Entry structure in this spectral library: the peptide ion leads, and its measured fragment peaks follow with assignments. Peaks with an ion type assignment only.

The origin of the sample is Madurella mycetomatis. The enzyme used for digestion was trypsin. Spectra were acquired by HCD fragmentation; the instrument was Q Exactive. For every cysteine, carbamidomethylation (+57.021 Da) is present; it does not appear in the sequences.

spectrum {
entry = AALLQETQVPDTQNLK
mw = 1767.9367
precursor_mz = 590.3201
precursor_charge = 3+
mass	I(rel)	ion
143.081	107	b2+
147.113	190	y1+
256.165	317	b3+
357.214	202	y3-NH3+
369.248	181	b4+
374.240	328	y3+
408.217	266	y7++
497.305	160	b5+
603.348	580	y5+
718.373	275	y6+
815.425	1000	y7+
}
Estimated confidence: very strong, 99%

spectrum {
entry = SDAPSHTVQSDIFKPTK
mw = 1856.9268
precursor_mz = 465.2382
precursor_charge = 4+
mass	I(rel)	ion
147.113	231	y1+
175.071	457	a2+
203.066	523	b2+
230.150	61	y2-H2O+
248.161	211	y2+
284.123	61	DAP internal
304.140	84	PSH-H2O internal
308.135	53	SHT-H2O internal
313.113	73	QSD-H2O internal
316.149	132	SDI internal
322.150	89	PSH internal
326.144	80	SHT internal
327.202	170	y3-H2O+
331.123	47	QSD internal
338.182	111	HTV internal
345.213	1000	y3+
423.198	143	PSHT internal
444.210	48	QSDI internal
455.294	52	y4-H2O+
473.307	209	y4+
505.252	68	b14+++
522.269	74	PSHTV internal
620.378	256	y5+
733.460	81	y6+
744.401	437	y13++
923.413	58	b9+
935.516	172	y8+
1063.585	76	y9+
1162.635	55	y10+
}
Estimated confidence: very strong, 99%

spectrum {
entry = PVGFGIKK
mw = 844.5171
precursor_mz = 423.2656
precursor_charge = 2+
mass	I(rel)	ion
147.113	262	y1+
169.133	1000	a2+
197.128	253	b2+
254.151	139	b3+
257.197	154	y2-H2O+
258.181	49	y2-NH3+
262.118	725	GFG internal
275.207	461	y2+
361.187	166	VGFG internal
375.202	113	GFGI internal
445.317	91	y4+
446.277	141	FGIK internal
649.402	647	y6+
682.388	147	b7-NH3+
748.470	323	y7+
}
Estimated confidence: very strong, 98%